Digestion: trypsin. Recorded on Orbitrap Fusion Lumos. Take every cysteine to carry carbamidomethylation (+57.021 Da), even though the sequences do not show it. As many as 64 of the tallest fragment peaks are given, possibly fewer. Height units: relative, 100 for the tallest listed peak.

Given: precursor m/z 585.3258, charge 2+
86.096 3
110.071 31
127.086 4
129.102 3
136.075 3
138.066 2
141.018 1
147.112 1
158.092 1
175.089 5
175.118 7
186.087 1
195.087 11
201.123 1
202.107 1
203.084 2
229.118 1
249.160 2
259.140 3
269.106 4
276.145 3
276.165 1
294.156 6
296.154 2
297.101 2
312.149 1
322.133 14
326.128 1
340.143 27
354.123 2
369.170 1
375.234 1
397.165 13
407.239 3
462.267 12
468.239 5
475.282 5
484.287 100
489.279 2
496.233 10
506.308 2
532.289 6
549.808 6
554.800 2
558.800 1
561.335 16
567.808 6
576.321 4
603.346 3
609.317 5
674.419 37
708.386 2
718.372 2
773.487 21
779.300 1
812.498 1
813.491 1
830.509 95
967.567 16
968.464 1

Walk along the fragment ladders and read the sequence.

The precursor at m/z 585.3258, charge 2+, has a neutral mass of 1168.637 Da.

y ions in order from the C-terminus, measured from water plus a proton (19.018):
y1 175.118: +156.100 = R
y2 276.165: +101.047 = T
y3 375.234: +99.069 = V
y4 462.267: +87.033 = S
y5 561.335: +99.068 = V
y6 674.419: +113.084 = L/I
y7 773.487: +99.068 = V
y8 830.509: +57.022 = G
y9 967.567: +137.058 = H
The gap from the last y ion to the whole peptide (MH+) is 202.08, which corresponds to a gap that could be A + M, or D + S, or T + T

b series read N-terminus first; origin at a proton (1.007):
b2 203.084: +202.077 = a gap that could be A + M, or D + S, or T + T
b3 340.143: +137.059 = H
b4 397.165: +57.022 = G
b5 496.233: +99.068 = V
b6 609.317: +113.084 = L/I
b7 708.386: +99.069 = V

What the steps support is [202.077 Da]HGVLVSVTR; they leave the rest open. Each L may be isoleucine.

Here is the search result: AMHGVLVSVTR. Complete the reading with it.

202.077: AM, 202.078 by calculation
Its calculated mass is 1168.639 Da, and the precursor gives 1168.637.

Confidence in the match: high, 99%
Matched peaks: 86.10 is immonium L/I | 110.07 is immonium H | 158.09 is y1-17 | 175.09 is a2 | 175.12 is y1 | 195.09 is internal HG | 201.12 is internal VT | 203.08 is b2 | 259.14 is y2-17 | 269.11 is internal MH | 276.17 is y2 | 294.16 is internal HGV | 296.15 is b6-18^2+ | 312.15 is a3 | 322.13 is b3-18 | 326.13 is internal MHG | 340.14 is b3 | 369.17 is a4 | 375.23 is y3 | 397.17 is b4 | 407.24 is internal HGVL | 462.27 is y4 | 468.24 is a5 | 475.28 is y9-18^2+ | 484.29 is y9^2+ | 496.23 is b5 | 549.81 is y10^2+ | 561.34 is y5 | 576.32 is precursor-18^2+ | 609.32 is b6 | 674.42 is y6 | 708.39 is b7 | 773.49 is y7 | 812.50 is y8-18 | 830.51 is y8 | 967.57 is y9